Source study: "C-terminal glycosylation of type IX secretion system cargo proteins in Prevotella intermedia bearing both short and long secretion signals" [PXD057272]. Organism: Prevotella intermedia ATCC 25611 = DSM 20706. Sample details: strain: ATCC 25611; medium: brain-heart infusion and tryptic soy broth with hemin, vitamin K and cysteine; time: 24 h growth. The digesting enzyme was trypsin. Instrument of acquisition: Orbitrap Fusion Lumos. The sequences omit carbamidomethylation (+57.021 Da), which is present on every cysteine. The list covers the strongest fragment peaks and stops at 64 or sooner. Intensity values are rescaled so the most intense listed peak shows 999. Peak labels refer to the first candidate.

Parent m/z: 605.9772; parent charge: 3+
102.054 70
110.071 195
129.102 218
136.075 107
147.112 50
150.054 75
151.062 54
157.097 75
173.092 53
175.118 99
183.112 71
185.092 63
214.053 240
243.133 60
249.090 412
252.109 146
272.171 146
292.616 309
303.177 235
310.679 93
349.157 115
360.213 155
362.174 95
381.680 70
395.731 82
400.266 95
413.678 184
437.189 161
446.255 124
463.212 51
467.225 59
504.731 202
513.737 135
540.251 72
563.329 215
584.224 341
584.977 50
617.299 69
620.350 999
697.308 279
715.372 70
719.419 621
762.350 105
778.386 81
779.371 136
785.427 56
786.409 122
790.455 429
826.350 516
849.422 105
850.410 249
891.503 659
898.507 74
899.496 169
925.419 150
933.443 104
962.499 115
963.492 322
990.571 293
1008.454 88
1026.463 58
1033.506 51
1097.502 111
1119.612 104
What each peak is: 175.118 is y1 +R | 272.171 is y2 +P | 400.266 is y3 +K | 563.329 is y4 +Y | 620.350 is y5 +G | 310.679 is y5^2 | 719.419 is y6 +V | 360.213 is y6^2 | 790.455 is y7 +A | 395.731 is y7^2 | 891.503 is y8 +T | 446.255 is y8^2 | 990.571 is y9 +V | 1119.612 is y10 +E | 252.109 is b2 +HN | 437.189 is b4 +GQ | 584.224 is b5 +M[Oxidation] | 292.616 is b5^2 | 697.308 is b6 +L | 349.157 is b6^2 | 826.350 is b7 +E | 413.678 is b7^2 | 925.419 is b8 +V | 463.212 is b8^2 | 1026.463 is b9 +T | 513.737 is b9^2 | 1097.502 is b10 +A | 762.350 is b7-CH4SO | 1008.454 is b9-H2O | 504.731 is b9-H2O^2 | 1033.506 is b10-CH4SO | 540.251 is b10-H2O^2 | 129.102 is int. VG-CO | 157.097 is int. VG | 173.092 is int. TA | 243.133 is int. LE | 102.054 is imm. E | 110.071 is imm. H | 136.075 is imm. Y
Peptide candidates:
1) HNGQM[Oxidation]LEVTAVGYKPR, 99%
Mods: oxidation on M5
Formula: C78H126N24O24S
Calculated monoisotopic mass: 1814.9098 Da
Matched intensity: 72%
Bonds covered: 13 of 15